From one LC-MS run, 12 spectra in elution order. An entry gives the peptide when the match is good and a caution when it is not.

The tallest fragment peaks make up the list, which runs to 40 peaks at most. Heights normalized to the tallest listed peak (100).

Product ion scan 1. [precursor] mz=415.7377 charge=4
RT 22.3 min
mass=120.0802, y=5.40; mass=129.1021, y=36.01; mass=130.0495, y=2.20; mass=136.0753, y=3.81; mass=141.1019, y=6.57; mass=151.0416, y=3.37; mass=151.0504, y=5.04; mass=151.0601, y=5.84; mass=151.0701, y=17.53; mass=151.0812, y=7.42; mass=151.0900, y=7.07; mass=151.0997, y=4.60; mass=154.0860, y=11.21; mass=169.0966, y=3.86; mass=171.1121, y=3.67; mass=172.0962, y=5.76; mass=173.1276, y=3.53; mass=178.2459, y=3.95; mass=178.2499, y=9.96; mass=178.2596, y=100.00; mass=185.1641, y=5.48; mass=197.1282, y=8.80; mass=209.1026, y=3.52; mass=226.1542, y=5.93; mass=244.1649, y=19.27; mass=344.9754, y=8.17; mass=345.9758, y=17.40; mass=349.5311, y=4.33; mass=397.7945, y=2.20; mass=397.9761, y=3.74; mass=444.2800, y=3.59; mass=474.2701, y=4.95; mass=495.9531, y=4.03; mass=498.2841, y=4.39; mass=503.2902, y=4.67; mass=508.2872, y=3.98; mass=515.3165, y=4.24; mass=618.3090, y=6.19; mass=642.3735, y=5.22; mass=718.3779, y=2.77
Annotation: 129.1021: y1-H2O+, 141.1019: a2+, 169.0966: b2+, 226.1542: y2-H2O+, 244.1649: y2+, 397.9761: y16++++, 444.2800: y4+, 474.2701: y14+++, 515.3165: y5+, 642.3735: y13++
Interpretation: APAHAARAKEAAASLPK
Est. probability: 90%
Precursor mass error: +0.0 ppm | Intensity explained: 25% | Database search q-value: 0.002 | From protein: Fibronectin type III domain-containing protein 1 (FNDC1, Q4ZHG4) | Neutral mass: 1658.922 Da

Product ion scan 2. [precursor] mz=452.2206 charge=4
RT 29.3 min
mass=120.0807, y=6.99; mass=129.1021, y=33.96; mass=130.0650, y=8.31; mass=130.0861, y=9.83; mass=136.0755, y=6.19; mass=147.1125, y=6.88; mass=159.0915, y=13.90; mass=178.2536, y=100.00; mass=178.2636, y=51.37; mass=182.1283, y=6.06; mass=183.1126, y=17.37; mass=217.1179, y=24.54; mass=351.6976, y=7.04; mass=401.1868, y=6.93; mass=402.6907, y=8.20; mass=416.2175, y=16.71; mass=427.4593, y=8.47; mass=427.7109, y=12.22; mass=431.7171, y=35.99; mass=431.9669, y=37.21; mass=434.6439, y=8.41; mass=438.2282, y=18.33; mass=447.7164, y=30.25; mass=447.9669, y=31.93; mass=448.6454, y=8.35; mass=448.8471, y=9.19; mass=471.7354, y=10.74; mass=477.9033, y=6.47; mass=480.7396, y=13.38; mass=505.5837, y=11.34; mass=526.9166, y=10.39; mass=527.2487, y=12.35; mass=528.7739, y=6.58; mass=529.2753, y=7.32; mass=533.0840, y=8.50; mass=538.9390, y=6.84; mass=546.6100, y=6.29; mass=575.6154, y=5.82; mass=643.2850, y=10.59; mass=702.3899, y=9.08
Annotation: 129.1021: y1-H2O+, 130.0861: y1-NH3+, 147.1125: y1+, 159.0915: Imm-W, 351.6976: y6++, 416.2175: y7++, 447.7164: p-H2O++++, 447.9669: p-NH3++++, 471.7354: y8-H2O++, 477.9033: y11+++, 480.7396: y8++, 526.9166: y12+++, 527.2487: y12+++ isotope, 643.2850: b5-NH3+, 702.3899: y6+
Interpretation: QVM[Oxidation]REWEEAERQAK
Est. probability: 90%
Precursor mass error: +0.4 ppm | Intensity explained: 34% | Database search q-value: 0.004 | From protein: Amyloid-beta precursor protein (APP, P05067) | Neutral mass: 1804.853 Da

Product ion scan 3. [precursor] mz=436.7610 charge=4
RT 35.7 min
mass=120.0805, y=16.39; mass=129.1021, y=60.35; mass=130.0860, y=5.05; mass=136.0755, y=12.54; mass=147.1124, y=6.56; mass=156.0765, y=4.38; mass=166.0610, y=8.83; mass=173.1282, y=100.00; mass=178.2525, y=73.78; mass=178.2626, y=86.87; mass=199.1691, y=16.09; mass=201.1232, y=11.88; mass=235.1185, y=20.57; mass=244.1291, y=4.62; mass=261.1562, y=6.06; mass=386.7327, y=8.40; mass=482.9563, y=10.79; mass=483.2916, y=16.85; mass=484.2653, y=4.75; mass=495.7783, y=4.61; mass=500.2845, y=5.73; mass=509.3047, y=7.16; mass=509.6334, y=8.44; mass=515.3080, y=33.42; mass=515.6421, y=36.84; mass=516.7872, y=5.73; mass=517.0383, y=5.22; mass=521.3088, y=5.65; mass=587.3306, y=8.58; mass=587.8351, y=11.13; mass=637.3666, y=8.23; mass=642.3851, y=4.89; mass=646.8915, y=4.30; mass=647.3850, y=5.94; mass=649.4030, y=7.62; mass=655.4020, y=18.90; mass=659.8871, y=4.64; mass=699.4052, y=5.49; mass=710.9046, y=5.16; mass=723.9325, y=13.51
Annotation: 120.0805: Imm-F, 129.1021: y1-H2O+, 130.0860: y1-NH3+, 136.0755: Imm-Y, 147.1124: y1+, 173.1282: a2+, 201.1232: b2+, 244.1291: y2-NH3+, 261.1562: y2+, 386.7327: y12++++, 482.9563: y11+++, 483.2916: y11+++ isotope, 515.3080: y12+++, 515.6421: y12+++ isotope, 521.3088: y4+, 646.8915: y10-NH3++, 649.4030: y5+, 655.4020: y10++, 723.9325: y11++
Interpretation: SLPHYQKLKKFLNK
Est. probability: 99%
Precursor mass error: -2.7 ppm | Intensity explained: 55% | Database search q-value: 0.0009 | From protein: Matrin-3 (MATR3, P43243) | Neutral mass: 1743.015 Da

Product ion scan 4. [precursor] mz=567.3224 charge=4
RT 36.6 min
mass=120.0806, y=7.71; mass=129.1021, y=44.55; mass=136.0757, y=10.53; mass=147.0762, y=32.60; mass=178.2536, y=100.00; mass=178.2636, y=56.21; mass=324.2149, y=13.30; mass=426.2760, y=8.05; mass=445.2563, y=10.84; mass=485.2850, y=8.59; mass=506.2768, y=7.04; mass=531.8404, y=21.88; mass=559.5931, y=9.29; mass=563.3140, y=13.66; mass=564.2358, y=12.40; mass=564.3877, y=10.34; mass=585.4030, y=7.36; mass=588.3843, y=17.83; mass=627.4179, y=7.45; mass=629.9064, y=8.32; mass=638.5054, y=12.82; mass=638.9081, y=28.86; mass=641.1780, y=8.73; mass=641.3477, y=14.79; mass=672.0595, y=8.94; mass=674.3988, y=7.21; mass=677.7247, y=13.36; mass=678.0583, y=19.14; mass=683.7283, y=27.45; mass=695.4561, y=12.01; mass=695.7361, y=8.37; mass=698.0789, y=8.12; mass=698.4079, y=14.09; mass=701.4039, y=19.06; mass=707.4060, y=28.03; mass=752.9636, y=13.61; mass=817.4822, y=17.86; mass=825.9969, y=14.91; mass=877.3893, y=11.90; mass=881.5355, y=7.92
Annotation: 147.0762: y2+, 426.2760: b12+++, 531.8404: b10++, 588.3843: b11++, 627.4179: b6+, 629.9064: b12-H2O++, 638.9081: b12++, 683.7283: b19+++, 695.4561: b13++, 707.4060: b20+++, 752.9636: b14++, 817.4822: b15++, 877.3893: y9+, 881.5355: b16++
Interpretation: KLSKAVHKAVLTIDEKGTEAAG
Est. probability: 90%
Precursor mass error: -3.9 ppm | Intensity explained: 35% | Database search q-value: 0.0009 | From protein: Alpha-1-antitrypsin (SERPINA1, P01009) | Neutral mass: 2265.260 Da

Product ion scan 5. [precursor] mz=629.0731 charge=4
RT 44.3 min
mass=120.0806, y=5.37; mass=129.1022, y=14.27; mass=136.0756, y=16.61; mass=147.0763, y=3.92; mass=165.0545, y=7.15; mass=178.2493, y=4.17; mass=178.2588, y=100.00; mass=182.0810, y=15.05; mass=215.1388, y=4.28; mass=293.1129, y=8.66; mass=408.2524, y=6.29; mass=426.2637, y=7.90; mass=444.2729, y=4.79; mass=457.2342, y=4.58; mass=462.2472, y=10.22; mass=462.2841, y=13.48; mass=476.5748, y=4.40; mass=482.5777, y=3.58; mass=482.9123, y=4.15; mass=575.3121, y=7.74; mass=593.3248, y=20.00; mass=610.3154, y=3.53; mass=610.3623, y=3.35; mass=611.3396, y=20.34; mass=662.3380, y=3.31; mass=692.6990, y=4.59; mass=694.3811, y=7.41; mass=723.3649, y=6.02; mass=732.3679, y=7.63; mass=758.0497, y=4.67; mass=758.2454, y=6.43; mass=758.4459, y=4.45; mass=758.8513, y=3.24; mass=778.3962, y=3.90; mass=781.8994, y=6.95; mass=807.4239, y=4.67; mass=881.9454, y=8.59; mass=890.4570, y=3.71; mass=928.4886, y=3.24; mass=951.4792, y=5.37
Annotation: 120.0806: Imm-F, 136.0756: Imm-Y, 182.0810: y1+, 293.1129: y2-H2O+, 723.3649: b12-H2O++, 732.3679: b12++, 781.8994: b13++, 881.9454: b15++, 951.4792: y8+
Interpretation: EVSRKNPKFM[Oxidation]ETVAEKALQEY
Est. probability: 60%
Neutral mass: 2512.263 Da

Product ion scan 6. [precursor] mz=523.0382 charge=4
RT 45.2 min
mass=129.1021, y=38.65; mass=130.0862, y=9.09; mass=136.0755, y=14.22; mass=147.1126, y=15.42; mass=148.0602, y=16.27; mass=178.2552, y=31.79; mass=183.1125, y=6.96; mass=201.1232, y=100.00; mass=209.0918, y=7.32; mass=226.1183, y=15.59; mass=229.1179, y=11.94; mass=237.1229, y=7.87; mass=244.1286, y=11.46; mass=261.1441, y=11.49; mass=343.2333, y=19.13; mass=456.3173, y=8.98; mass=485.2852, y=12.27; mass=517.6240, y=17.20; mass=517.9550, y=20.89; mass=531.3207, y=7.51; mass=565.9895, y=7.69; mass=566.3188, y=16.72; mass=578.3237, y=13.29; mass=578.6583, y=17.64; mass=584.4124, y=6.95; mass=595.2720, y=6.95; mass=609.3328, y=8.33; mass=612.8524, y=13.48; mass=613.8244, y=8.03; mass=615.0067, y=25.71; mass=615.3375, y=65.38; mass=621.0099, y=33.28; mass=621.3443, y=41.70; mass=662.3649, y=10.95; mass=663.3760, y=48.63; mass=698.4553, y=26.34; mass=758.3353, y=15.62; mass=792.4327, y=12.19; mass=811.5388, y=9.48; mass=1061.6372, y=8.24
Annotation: 148.0602: y1+, 201.1232: a2+, 229.1179: b2+, 261.1441: y2+, 578.3237: y14+++, 578.6583: y14+++ isotope, 621.0099: y15+++, 621.3443: y15+++ isotope
Interpretation: DLQNFLKKENKNEKVIE
Est. probability: 90%
Precursor mass error: +1.0 ppm | Intensity explained: 31% | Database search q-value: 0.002 | From protein: Protein S100-A9 (S100A9, P06702) | Neutral mass: 2088.124 Da

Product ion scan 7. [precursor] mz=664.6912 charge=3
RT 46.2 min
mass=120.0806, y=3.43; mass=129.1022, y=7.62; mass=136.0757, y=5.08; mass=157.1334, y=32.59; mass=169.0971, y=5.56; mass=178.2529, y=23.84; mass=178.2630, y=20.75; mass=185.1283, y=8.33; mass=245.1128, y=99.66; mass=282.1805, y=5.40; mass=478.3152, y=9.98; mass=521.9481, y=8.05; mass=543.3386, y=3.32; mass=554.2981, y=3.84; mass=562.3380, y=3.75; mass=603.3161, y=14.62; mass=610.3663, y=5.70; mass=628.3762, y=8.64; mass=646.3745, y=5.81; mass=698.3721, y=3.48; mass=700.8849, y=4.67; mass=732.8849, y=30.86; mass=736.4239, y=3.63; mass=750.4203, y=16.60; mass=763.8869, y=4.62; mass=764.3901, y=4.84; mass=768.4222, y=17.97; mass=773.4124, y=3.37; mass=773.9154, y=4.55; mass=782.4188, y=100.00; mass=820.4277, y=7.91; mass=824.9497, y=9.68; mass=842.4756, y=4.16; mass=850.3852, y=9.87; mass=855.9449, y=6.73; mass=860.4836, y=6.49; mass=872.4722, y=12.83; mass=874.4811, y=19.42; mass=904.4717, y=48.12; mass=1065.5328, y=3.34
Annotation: 157.1334: a2+, 169.0971: internal-PA, 185.1283: b2+, 245.1128: y2+, 282.1805: b3+, 603.3161: y16+++, 763.8869: y13++, 764.3901: y13++ isotope, 820.4277: y14++, 824.9497: b15++, 855.9449: y15++, 872.4722: y16-CH4SO++, 874.4811: b16++, 904.4717: y16++, 1065.5328: y9+
Interpretation: ALPALVM[Oxidation]SKGHRIEEVPE
Est. probability: 90%
Precursor mass error: +0.4 ppm | Intensity explained: 47% | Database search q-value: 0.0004 | From protein: Large ribosomal subunit protein uL4 (RPL4, P36578) | Neutral mass: 1991.052 Da

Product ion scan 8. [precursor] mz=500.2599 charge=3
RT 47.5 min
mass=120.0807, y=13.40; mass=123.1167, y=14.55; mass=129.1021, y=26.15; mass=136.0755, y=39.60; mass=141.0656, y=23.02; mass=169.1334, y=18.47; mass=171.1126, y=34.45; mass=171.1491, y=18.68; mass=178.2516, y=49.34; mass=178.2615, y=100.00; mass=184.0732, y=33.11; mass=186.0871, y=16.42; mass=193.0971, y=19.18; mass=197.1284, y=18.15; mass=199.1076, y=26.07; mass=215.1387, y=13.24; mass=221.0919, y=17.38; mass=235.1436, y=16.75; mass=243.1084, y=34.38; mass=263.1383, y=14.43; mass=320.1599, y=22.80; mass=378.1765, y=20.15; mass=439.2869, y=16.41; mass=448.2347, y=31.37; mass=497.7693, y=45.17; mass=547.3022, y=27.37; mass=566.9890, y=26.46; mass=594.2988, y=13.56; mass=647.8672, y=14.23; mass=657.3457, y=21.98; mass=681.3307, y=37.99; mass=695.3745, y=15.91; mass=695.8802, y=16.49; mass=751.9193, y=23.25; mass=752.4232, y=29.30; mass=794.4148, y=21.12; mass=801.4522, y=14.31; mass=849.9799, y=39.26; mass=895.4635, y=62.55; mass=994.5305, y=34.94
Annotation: 136.0755: Imm-Y, 186.0871: b3+, 243.1084: b4+, 320.1599: internal-GYV, 448.2347: y8++, 497.7693: y9++, 547.3022: y10++, 594.2988: y5+, 657.3457: y12++, 681.3307: y6+, 794.4148: y7+, 895.4635: y8+, 994.5305: y9+
Interpretation: GGAGYVVTISHTIHS
Est. probability: 99%
Precursor mass error: +0.2 ppm | Intensity explained: 38% | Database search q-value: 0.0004 | From protein: VWFA and cache domain-containing protein 1 (CACHD1, Q5VU97) | Neutral mass: 1497.758 Da

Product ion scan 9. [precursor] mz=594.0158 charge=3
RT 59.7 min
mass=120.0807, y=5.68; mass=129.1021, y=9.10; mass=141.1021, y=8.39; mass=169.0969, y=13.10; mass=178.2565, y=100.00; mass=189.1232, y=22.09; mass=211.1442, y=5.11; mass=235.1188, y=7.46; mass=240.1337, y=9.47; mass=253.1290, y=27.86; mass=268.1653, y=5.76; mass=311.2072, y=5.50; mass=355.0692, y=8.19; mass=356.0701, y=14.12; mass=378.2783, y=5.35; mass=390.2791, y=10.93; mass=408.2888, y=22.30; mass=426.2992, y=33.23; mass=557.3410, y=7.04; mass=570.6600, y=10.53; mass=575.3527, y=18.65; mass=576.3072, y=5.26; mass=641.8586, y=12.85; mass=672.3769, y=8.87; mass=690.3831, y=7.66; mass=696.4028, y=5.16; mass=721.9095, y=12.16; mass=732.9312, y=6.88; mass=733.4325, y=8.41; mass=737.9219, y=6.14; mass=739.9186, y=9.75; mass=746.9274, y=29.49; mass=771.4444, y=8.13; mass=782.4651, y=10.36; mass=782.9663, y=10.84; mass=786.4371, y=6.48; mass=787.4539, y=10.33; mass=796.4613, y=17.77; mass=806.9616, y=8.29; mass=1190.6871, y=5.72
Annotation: 189.1232: y2+, 576.3072: b10-H2O++, 641.8586: b11++, 690.3831: b12++, 737.9219: b13-H2O++, 746.9274: b13++, 782.4651: y14-NH3++, 782.9663: y14-NH3++ isotope, 787.4539: b14-H2O++, 796.4613: b14++
Interpretation: AQEEVKRIQSIPLVIG
Est. probability: 90%
Precursor mass error: +0.1 ppm | Intensity explained: 25% | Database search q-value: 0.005 | From protein: 26S proteasome regulatory subunit 6B (PSMC4, P43686) | Neutral mass: 1779.026 Da

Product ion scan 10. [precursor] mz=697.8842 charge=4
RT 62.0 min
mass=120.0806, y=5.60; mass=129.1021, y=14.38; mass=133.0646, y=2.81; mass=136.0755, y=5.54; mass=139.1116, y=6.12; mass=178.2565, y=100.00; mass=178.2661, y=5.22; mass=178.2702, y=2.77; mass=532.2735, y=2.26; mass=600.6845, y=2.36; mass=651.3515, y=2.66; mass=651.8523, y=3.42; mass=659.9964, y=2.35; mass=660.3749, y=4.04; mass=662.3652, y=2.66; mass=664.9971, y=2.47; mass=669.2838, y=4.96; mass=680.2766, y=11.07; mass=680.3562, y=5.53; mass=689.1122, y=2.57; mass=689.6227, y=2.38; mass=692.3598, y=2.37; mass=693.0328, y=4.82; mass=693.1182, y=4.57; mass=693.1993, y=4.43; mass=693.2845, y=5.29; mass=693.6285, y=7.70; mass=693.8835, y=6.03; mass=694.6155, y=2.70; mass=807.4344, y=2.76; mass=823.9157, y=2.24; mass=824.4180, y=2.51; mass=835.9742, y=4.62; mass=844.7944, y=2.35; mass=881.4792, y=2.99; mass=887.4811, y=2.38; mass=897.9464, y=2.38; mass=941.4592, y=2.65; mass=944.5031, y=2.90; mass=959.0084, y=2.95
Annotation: 120.0806: b2-H2O++, 136.0755: Imm-Y, 532.2735: y4+, 660.3749: y5+, 693.6285: p-NH3++++, 693.8835: p-NH3++++ isotope, 835.9742: y15++, 844.7944: y22+++, 887.4811: y23+++, 959.0084: b17++
Interpretation: KQINDYVEKGTQGKIVDLVKELDR
Est. probability: 90%
Precursor mass error: -1.9 ppm | Intensity explained: 17% | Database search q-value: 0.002 | From protein: Alpha-1-antitrypsin (SERPINA1, P01009) | Neutral mass: 2787.508 Da

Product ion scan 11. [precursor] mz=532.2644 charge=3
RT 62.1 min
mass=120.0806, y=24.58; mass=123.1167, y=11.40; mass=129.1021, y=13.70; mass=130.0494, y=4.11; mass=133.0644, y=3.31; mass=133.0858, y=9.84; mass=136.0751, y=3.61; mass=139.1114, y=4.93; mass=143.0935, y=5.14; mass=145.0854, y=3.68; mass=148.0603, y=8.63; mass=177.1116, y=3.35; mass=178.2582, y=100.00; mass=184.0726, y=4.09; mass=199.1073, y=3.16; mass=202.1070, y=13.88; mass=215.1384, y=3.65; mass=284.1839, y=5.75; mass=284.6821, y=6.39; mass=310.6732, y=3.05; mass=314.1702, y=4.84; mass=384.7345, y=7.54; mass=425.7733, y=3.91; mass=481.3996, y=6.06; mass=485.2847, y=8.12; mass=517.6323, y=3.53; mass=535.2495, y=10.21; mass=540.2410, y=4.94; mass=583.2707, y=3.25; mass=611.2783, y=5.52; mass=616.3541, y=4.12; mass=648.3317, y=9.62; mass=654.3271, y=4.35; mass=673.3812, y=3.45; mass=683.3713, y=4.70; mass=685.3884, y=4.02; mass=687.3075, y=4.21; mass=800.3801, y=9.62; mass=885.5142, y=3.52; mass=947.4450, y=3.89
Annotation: 120.0806: Imm-F, 130.0494: y1-H2O+, 148.0603: y1+, 199.1073: b2-NH3+, 535.2495: b5+, 611.2783: b11++, 648.3317: b6+, 800.3801: y7+, 947.4450: y8+
Interpretation: SKGDFLFSSDHLIE
Est. probability: 90%
Precursor mass error: +2.4 ppm | Intensity explained: 23% | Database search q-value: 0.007 | From protein: Unconventional myosin-Ib (MYO1B, O43795) | Neutral mass: 1593.771 Da

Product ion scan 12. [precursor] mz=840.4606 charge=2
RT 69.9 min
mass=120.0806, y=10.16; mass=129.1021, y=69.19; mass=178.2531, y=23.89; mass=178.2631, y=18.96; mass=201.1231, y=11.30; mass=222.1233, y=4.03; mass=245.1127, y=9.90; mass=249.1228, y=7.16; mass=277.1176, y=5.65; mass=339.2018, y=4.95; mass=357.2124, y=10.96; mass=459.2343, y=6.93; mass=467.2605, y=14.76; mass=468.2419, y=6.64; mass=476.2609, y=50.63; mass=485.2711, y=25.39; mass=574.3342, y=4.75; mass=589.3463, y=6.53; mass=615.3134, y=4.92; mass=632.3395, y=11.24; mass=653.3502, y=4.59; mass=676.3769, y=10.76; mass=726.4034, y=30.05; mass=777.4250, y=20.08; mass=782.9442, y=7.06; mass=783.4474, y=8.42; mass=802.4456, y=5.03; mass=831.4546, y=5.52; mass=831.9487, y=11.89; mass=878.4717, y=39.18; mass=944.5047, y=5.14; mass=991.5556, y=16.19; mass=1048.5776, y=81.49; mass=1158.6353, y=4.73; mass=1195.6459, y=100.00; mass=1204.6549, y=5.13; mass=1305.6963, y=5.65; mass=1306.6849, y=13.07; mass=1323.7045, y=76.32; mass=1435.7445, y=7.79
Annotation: 120.0806: Imm-F, 201.1231: a2+, 339.2018: b3-H2O+, 357.2124: b3+, 459.2343: y4-NH3+, 467.2605: b4-H2O+, 468.2419: b4-NH3+, 476.2609: y4+, 485.2711: b4+, 589.3463: y5+, 615.3134: b5-NH3+, 632.3395: b5+, 653.3502: y12-H2O++, 676.3769: y6+, 726.4034: y13++, 777.4250: y7+, 782.9442: y14++, 783.4474: y14++ isotope, 802.4456: b7+, 831.4546: p-H2O++, 831.9487: p-NH3++, 878.4717: y8+, 991.5556: y9+, 1048.5776: y10+, 1195.6459: y11+, 1204.6549: b11+, 1305.6963: y12-H2O+, 1306.6849: y12-NH3+, 1323.7045: y12+
Interpretation: DLKQFGLTTSIPFRG
Est. probability: 99%
Precursor mass error: +1.4 ppm | Intensity explained: 79% | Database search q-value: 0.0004 | From protein: Laminin subunit alpha-2 (LAMA2, P24043) | Neutral mass: 1678.907 Da

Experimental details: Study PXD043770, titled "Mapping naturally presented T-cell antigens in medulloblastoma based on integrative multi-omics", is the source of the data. Biological source: Homo sapiens. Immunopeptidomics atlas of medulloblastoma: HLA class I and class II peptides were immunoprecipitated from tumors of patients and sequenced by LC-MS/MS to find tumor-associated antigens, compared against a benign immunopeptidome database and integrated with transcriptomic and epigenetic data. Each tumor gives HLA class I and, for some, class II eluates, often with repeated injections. Experimental condition: material: brain tumor tissue; clinical group: medulloblastoma; extract: HLA class II immunoprecipitation (Tü39 and L243). These are peptides measured without any protease digest. Instrument: Orbitrap Fusion Lumos; fragmentation: HCD.